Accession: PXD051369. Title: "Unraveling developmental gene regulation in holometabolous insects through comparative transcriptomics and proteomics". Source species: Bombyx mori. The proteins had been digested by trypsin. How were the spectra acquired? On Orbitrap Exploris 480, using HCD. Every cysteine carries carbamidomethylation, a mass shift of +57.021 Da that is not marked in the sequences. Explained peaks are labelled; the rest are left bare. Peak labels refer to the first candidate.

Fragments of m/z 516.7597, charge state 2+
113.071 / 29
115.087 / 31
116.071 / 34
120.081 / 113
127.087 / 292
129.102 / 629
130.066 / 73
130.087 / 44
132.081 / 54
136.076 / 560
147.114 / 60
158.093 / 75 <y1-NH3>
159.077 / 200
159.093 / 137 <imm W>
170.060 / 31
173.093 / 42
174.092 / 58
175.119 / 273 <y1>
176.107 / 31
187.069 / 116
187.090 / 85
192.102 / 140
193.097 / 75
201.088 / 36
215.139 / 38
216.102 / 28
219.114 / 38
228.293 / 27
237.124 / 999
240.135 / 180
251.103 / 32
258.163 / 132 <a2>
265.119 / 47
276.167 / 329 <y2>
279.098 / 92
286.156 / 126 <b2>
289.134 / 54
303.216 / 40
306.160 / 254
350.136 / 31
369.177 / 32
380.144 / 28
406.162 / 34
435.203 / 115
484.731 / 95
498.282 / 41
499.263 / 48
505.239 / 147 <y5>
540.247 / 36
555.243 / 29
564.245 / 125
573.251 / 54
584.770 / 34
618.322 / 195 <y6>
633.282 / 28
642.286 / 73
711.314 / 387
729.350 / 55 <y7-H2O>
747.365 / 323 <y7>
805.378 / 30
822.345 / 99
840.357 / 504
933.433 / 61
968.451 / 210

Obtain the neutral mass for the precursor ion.
Computed: 1031.505 Da. Method: (m/z − 1.00728) × 2.

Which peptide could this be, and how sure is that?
{"VWELGGDTR": "99%"}
Probably co-isolated: TYDAEKEFEEMR [z=3] - b2 265.12, y2 306.16, b3 380.14, y3 435.20, y4 564.25, y5 711.31, y6 840.36, y7 968.45